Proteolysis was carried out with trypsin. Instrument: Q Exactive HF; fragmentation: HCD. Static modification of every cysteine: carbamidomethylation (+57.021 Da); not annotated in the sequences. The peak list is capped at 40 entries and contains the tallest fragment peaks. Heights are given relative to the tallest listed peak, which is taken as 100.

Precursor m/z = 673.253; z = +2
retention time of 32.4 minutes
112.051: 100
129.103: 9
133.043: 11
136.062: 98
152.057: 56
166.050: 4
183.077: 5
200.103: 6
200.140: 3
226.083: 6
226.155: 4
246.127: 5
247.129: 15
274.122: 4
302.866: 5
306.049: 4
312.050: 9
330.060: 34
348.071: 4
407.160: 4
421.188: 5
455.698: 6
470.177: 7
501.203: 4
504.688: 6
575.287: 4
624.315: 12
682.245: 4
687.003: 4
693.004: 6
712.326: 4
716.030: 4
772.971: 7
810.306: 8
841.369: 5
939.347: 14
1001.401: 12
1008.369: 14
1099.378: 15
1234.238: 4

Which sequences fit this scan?
KAS(ph)GEEQECLD - confident

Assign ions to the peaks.
ion	m/z
b9	1099.378
y2	247.129
b8	939.347
b9-H3PO4	1001.401
immonium C(cam)	133.043
b7	810.306
b8²⁺	470.177
b8-H3PO4	841.369
b8-H3PO4²⁺	421.188
y3	407.160
b7-H3PO4	712.326
b6	682.245
b9-H3PO4²⁺	501.203
b2	200.140

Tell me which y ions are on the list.
y2 and y3.

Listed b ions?
b2, b6, b7, b8 and b9.

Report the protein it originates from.
Purine-rich element-binding protein gamma (PURG, Q9UJV8), residues 337 to 347.

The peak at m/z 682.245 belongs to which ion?
The ion b6 accounts for m/z 682.245: the first 6 residues (KASGEE), charge 1+.